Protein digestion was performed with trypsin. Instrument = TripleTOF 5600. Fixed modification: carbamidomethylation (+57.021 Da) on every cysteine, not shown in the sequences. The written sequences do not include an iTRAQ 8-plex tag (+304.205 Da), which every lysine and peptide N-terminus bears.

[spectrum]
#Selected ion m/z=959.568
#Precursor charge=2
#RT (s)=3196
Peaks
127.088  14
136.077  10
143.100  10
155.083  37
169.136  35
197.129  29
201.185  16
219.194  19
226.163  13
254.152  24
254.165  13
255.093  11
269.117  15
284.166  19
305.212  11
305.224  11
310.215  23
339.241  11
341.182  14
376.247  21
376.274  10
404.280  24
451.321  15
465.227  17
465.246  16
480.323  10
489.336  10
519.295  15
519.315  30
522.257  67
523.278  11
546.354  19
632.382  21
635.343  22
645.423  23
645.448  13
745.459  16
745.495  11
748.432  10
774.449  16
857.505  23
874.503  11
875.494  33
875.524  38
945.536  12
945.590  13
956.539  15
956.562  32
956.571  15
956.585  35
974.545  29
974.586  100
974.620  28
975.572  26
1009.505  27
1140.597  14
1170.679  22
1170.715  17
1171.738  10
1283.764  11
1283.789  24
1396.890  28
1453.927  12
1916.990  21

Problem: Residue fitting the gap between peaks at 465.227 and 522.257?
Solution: Gap: 57.030 | Match: glycine (G) | Residue mass: 57.021

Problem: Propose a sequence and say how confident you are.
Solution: ALGVETVPVLIGPVSY
Confidence: 0.99

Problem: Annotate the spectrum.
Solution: 974.59: b7; 522.26: y5; 875.52: b6; 1396.89: b11; 254.15: int GPV; 1283.79: b10; 857.51: b6-18; 310.22: int PVL; 645.42: b4; 635.34: y6; 376.25: b1; 546.35: b3; 465.23: y4; 1170.72: b9; 269.12: y2; 956.57: b7-18; 341.18: int GPVS; 305.21: intact tag; 480.32: int PVLIG; 489.34: b2; 748.43: y7; 136.08: imm. Y

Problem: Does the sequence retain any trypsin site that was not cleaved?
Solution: No missed cleavages.